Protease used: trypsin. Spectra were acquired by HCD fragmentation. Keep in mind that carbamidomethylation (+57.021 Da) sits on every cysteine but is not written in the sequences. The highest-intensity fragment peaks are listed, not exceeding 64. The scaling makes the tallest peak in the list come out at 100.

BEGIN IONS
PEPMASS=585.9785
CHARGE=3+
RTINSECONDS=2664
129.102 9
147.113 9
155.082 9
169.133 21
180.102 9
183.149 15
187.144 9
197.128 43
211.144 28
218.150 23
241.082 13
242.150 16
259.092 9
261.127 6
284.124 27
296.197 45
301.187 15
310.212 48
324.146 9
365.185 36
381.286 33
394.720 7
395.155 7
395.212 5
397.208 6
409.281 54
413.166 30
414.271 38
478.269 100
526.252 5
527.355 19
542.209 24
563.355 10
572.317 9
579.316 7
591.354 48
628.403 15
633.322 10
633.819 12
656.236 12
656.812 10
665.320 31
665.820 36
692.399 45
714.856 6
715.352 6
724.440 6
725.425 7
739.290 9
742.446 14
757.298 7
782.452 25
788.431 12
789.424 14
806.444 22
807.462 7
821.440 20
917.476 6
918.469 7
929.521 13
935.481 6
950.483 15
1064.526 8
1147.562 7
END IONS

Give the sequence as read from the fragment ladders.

The precursor appears at m/z 585.9785 with charge 3+; its neutral mass is 1754.914 Da.

y series from the C-terminal end, starting value H2O + H+ (19.018):
y1 147.113: +128.095 = K
y2 218.150: +71.037 = A
y3 365.185: +147.035 = M(+15.99)
y4 478.269: +113.084 = L/I
y5 591.354: +113.085 = L/I
y7 806.444: +215.090 = a gap that may be N + T, or Q + S (this step gives no order)
y8 935.481: +129.037 = E
From the final y ion to the whole peptide (MH+): 820.44 = a stretch of undetermined residues

b-ion series, N-terminus onward, starting at 1.007 (a proton):
b2 211.144: +210.137 = a gap that may be L/I + P (this step gives no order)
b3 310.212: +99.068 = V
b4 409.281: +99.069 = V
b6 563.355: +154.074 = a gap that may be G + P (this step gives no order)
b7 692.399: +129.044 = E
b8 821.440: +129.041 = E
b9 950.483: +129.043 = E
b10 1064.526: +114.043 = N

Between the cleavages of b 1064.526 and y 591.354, by the precursor mass: 101.05 = T

Together the steps give {210.137}VV{154.074}EEENTLLM[Oxidation]AK, with each open stretch written as its mass. L = Leu or Ile.

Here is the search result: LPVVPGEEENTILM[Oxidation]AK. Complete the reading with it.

LP weighs 210.137, for the gap of 210.137.
PG weighs 154.074, for the gap of 154.074.
Its calculated mass is 1754.912 Da, and the precursor gives 1754.914.

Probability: 0.99
Peak identities:
147.113,y1
218.150,y2
365.185,y3
478.269,y4
591.354,y5
806.444,y7
935.481,y8
211.144,b2
310.212,b3
409.281,b4
563.355,b6
692.399,b7
821.440,b8
950.483,b9
1064.526,b10
129.102,y1-18
301.187,y3-64
414.271,y4-64
527.355,y5-64
628.403,y6-64
742.446,y7-64
788.431,y7-18
789.424,y7-17
394.720,y7-18(2+)
395.212,y7-17(2+)
917.476,y8-18
665.320,y12-18(2+)
665.820,y12-17(2+)
714.856,y13-18(2+)
715.352,y13-17(2+)
1147.562,b11-18
183.149,a2
381.286,a4
155.082,internal PG
169.133,internal PV-28
197.128,internal PV
241.082,internal EE-18
259.092,internal EE
261.127,internal LM[Oxidation]
284.124,internal PGE
296.197,internal PVV
413.166,internal PGEE
542.209,internal PGEEE
579.316,internal PVVPGE